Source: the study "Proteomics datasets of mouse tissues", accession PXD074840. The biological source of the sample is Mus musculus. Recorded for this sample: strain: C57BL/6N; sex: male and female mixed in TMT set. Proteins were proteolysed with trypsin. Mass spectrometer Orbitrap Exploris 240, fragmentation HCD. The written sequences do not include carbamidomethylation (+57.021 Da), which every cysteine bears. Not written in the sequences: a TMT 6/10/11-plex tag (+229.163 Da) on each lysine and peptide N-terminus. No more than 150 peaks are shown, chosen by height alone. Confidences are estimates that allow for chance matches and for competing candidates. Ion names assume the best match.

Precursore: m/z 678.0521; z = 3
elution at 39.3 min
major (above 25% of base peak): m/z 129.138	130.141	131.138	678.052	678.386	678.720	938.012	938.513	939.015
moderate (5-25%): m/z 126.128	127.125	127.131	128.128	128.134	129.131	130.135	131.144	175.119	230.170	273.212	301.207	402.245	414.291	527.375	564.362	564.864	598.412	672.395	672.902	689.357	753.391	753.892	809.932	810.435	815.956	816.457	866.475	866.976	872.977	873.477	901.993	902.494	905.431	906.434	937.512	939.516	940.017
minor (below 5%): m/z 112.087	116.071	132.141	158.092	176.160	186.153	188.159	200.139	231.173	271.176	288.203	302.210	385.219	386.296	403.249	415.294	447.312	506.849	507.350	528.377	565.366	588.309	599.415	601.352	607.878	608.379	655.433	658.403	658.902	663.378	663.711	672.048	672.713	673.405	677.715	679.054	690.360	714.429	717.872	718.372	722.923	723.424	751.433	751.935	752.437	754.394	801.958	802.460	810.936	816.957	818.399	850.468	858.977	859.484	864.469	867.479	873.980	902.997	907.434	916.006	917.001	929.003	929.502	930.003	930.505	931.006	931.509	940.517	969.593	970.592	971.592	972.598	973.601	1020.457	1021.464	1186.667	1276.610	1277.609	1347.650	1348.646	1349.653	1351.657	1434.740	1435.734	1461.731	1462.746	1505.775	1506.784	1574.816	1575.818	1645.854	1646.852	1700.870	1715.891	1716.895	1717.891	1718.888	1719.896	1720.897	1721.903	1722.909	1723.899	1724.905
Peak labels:
  175.119 y1
  288.203 y2
  402.245 y3
  588.309 y5
  689.357 y6
  818.399 y7
  905.431 y8
  1020.457 y9
  1434.740 y11
  717.872 y11^2
  1505.775 y12
  753.391 y12^2
  809.932 y13^2
  866.475 y14^2
  301.207 b1
  414.291 b2
  527.375 b3
  598.412 b4
  655.433 b5
  506.849 b6^2
  564.362 b7^2
  607.878 b8^2
  672.395 b9^2
  722.923 b10^2
  751.433 b11^2
  815.956 b12^2
  872.977 b13^2
  158.092 y1-17
  271.176 y2-17
  385.219 y3-17
  864.469 b13-17^2
  273.212 a1
  386.296 a2
  672.048 precursor-18^3
  678.052 precursor^3
  601.352 AGKD internal
  112.087 imm. R-17
  230.170 tag ion
  126.128 reporter
  127.125 reporter
  127.131 reporter
  128.128 reporter
  128.134 reporter
  129.131 reporter
  129.138 reporter
  130.135 reporter
  130.141 reporter
  131.138 reporter
  131.144 reporter
  132.141 reporter 13C
  231.173 tag ion 13C
  302.210 b1 13C
  403.249 y3 13C
  415.294 b2 13C
  507.350 b6^2 13C
  528.377 b3 13C
  564.864 b7^2 13C
  565.366 b7^2 13C2
  599.415 b4 13C
  608.379 b8^2 13C
  672.902 b9^2 13C
  673.405 b9^2 13C2
  678.386 precursor^3 13C
  678.720 precursor^3 13C2
  679.054 precursor^3 13C3
  690.360 y6 13C
  718.372 y11^2 13C
  723.424 b10^2 13C
  751.935 b11^2 13C
  752.437 b11^2 13C2
  753.892 y12^2 13C
  754.394 y12^2 13C2
  810.435 y13^2 13C
  810.936 y13^2 13C2
  816.457 b12^2 13C
  816.957 b12^2 13C2
  866.976 y14^2 13C
  867.479 y14^2 13C2
  873.477 b13^2 13C
  873.980 b13^2 13C2
  906.434 y8 13C
  907.434 y8 13C2
  1021.464 y9 13C
  1435.734 y11 13C
  1506.784 y12 13C
ID: ALLAGKDSETGENIR (near certain)
Elemental formula: C81[13C]8H152N22[15N]2O29; Calculated monoisotopic mass: 2031.1366 Da; Precursor mass error: -1.1 ppm; From protein: Stress-70 protein, mitochondrial (Hspa9, P38647); Residues: 620-634; Taxon: Mus musculus